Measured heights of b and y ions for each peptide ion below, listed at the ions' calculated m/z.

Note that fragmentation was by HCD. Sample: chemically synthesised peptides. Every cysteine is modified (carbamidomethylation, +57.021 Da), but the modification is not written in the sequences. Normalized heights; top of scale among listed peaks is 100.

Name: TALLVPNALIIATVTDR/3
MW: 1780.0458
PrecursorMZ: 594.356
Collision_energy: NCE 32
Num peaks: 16
173.092 77 b2
175.119 35 y1
286.176 100 b3
391.194 12 y3
399.260 37 b4
490.262 7 y4
498.329 31 b5
591.310 25 y5
642.370 19 y12++
662.347 55 y6
775.431 87 y7
780.461 23 b8
888.515 51 y8
893.545 11 b9
1001.599 15 y9
1072.636 7 y10

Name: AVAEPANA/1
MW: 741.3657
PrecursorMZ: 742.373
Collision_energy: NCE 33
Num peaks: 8
171.113 18 b2
204.098 30 y2
242.150 25 b3
275.135 8 y3
371.193 7 b4
372.188 100 y4
501.230 4 y5
539.282 3 b6

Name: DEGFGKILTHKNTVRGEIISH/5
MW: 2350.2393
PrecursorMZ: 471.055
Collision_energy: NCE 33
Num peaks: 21
156.077 100 y1
243.109 19 y2
245.077 16 b2
302.098 2 b3
356.193 3 y3
418.570 5 y11+++
455.759 2 y8++
464.257 17 y12+++
497.939 19 y13+++
506.283 5 y9++
514.275 9 b14+++
535.634 16 y14+++
563.304 13 y10++
573.328 15 y15+++
616.027 2 y16+++
627.352 12 y11++
635.034 13 y17+++
695.881 4 y12++
746.405 5 y13++
802.947 3 y14++
859.489 2 y15++

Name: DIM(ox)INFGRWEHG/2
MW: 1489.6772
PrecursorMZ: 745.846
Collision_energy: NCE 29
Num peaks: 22
213.098 94 y2
229.118 33 b2
342.141 12 y3
376.154 100 b3
489.238 9 b4
501.731 6 y8++
528.220 9 y4
558.273 15 y9++
603.281 6 b5
631.790 76 y10++
684.321 9 y5
688.332 27 y11++
708.330 39 b11++
741.343 45 y6
750.349 3 b6
888.411 39 y7
963.472 6 b8
1002.454 79 y8
1115.538 42 y9
1149.551 9 b9
1262.573 9 y10
1278.594 36 b10

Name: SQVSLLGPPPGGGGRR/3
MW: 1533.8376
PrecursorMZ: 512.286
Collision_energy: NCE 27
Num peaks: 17
175.119 3 y1
216.098 46 b2
315.166 10 b3
328.683 3 y7++
377.209 5 y8++
402.198 3 b4
425.736 35 y9++
454.246 90 y10++
510.789 63 y11++
515.282 3 b5
567.331 21 y12++
610.847 100 y13++
628.366 2 b6
656.359 4 y7
660.381 81 y14++
685.388 2 b7
753.411 3 y8

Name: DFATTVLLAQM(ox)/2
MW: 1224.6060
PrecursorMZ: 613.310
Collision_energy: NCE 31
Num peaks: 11
166.053 100 y1
263.103 69 b2
294.112 42 y2
334.140 28 b3
365.149 59 y3
435.187 8 b4
478.233 27 y4
591.317 18 y5
635.304 10 b6
690.385 6 y6
748.388 8 b7

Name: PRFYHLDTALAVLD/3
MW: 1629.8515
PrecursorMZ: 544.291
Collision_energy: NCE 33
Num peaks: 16
134.045 13 y1
247.129 32 y2
351.180 1 b5++
407.722 2 b6++
465.235 11 b7++
515.759 22 b8++
551.277 91 b9++
564.293 2 b4
607.819 86 b10++
643.338 100 b11++
692.872 9 b12++
701.352 4 b5
814.436 3 b6
929.463 3 b7
1101.548 3 b9
1285.669 5 b11

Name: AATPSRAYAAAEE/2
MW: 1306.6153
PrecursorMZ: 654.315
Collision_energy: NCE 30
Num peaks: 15
143.081 30 b2
148.060 47 y1
244.129 29 b3
277.103 41 y2
348.140 23 y3
445.230 36 b9++
480.749 29 b10++
516.267 9 b11++
532.754 14 y10++
818.416 20 b8
889.453 54 b9
960.490 76 b10
1031.527 100 b11
1064.501 53 y10
1160.569 30 b12

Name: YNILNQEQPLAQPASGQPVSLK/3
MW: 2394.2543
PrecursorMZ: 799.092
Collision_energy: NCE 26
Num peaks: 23
147.113 3 y1
278.114 27 b2
347.229 5 y3
391.198 18 b3
492.280 23 y10++
504.282 8 b4
543.350 14 y5
556.309 3 y11++
618.325 3 b5
696.896 17 y14++
746.383 3 b6
815.462 3 y8
875.426 4 b7
886.499 6 y9
889.476 4 y17++
946.497 3 y18++
983.552 100 y10
1003.484 26 b8
1111.611 4 y11
1182.648 6 y12
1213.621 4 b10
1284.658 6 b11
1392.785 6 y14

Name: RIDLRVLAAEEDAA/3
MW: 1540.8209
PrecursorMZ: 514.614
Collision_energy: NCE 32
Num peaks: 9
161.092 7 y2
385.219 8 b3
433.782 3 b7++
469.301 6 b8++
504.819 14 b9++
569.341 23 b10++
633.862 18 b11++
691.375 100 b12++
726.894 12 b13++

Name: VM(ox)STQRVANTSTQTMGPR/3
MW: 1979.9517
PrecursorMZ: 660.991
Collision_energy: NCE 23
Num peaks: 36
247.111 21 b2
272.172 3 y2
329.193 13 y3
334.143 4 b3
345.174 2 y6++
360.179 3 b6++
395.697 7 y7++
409.713 7 b7++
439.213 1 y8++
445.232 14 b8++
460.234 8 y4
489.737 3 y9++
502.253 10 b9++
546.759 3 y10++
552.777 18 b10++
561.281 14 y5
596.293 10 b11++
646.817 3 b12++
689.340 15 y6
709.862 5 y13++
710.846 5 b13++
719.350 1 b6
761.370 7 b14++
773.891 6 y14++
790.388 23 y7
824.415 11 y15++
826.890 4 b15++
867.931 100 y16++
877.420 18 y8
889.456 4 b8
941.449 10 y17++
978.467 6 y9
1003.499 4 b9
1092.510 9 y10
1104.547 1 b10
1163.547 2 y11